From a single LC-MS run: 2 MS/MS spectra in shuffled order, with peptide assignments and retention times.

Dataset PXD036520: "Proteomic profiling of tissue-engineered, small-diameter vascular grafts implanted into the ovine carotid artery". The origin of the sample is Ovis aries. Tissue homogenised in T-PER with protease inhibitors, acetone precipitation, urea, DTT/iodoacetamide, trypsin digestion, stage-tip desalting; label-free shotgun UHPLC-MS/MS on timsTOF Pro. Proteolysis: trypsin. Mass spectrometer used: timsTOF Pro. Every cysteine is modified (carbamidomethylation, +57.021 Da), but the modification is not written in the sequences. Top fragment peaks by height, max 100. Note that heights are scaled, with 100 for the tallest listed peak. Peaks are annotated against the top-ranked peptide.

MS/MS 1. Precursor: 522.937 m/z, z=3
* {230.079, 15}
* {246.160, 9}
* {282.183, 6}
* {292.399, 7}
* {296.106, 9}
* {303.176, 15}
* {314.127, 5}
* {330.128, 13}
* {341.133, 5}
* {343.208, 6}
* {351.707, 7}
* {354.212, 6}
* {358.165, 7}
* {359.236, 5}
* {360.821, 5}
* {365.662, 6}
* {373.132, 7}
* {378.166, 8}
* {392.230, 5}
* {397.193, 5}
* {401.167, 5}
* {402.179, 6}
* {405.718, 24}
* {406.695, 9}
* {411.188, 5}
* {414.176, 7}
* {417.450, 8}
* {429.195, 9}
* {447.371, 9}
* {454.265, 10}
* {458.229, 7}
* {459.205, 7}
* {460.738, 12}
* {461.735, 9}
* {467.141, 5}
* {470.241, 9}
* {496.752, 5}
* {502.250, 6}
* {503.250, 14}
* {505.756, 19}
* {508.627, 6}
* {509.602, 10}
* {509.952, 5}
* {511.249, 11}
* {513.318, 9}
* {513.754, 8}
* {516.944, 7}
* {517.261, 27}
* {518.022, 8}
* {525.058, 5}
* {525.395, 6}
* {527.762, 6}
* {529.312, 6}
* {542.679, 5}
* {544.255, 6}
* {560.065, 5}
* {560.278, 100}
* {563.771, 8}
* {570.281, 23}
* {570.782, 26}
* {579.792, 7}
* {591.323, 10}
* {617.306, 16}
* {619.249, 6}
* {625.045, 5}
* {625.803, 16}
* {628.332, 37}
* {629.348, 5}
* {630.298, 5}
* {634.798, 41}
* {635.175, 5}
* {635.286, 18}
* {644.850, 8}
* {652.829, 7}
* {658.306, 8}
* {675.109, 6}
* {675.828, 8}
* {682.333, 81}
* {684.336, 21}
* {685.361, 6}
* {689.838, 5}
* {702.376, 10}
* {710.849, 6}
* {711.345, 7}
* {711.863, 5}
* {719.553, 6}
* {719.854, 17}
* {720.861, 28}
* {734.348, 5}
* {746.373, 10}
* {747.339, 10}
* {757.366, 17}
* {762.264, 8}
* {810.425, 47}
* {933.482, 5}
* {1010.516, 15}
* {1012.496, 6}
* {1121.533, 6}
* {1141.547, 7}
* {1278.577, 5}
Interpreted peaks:
m/z 246.160: y2
m/z 359.236: y3
m/z 682.333: y5
m/z 810.425: y6
m/z 405.718: y6++
m/z 470.241: y7++
m/z 1010.516: y8
m/z 505.756: y8++
m/z 570.281: y9++
m/z 634.798: y10++
m/z 684.336: y11++
m/z 719.854: y12++
m/z 628.332: b6
m/z 757.366: b7
m/z 461.735: y7-NH3++
m/z 496.752: y8-H2O++
m/z 1121.533: y9-H2O
m/z 625.803: y10-H2O++
m/z 675.828: y11-NH3++
m/z 710.849: y12-H2O++
m/z 711.345: y12-NH3++
m/z 282.183: b3-NH3
m/z 517.261: precursor-NH3+++
m/z 330.128: int EEA
m/z 429.195: int AVEE
m/z 570.782: y9++ isotope
Candidate: KAVEEAEKCYLAR - 99%
tR = 11.1 min

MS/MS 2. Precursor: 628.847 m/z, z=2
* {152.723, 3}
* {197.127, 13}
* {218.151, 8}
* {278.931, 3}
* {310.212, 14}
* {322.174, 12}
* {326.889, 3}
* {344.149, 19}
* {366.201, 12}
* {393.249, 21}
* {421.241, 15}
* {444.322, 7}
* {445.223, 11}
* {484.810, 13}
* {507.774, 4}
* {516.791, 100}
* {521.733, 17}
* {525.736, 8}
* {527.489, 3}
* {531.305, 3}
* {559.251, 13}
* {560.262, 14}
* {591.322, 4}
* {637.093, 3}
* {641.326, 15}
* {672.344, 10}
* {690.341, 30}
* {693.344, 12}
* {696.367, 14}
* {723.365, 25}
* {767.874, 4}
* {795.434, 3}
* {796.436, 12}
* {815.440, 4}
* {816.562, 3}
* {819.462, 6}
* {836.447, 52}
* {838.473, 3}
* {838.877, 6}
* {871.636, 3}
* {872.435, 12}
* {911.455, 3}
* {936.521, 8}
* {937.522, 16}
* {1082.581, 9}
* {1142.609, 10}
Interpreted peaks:
m/z 218.151: y2
m/z 723.365: y6
m/z 836.447: y7
m/z 516.791: y9++
m/z 322.174: b3
m/z 421.241: b4
m/z 911.455: b8
m/z 591.322: y5-NH3
m/z 197.127: a2
m/z 393.249: a4
m/z 310.212: int LPV
Candidate: (pyro)-QLPVLDDFKAK - 98%
tR = 43.9 min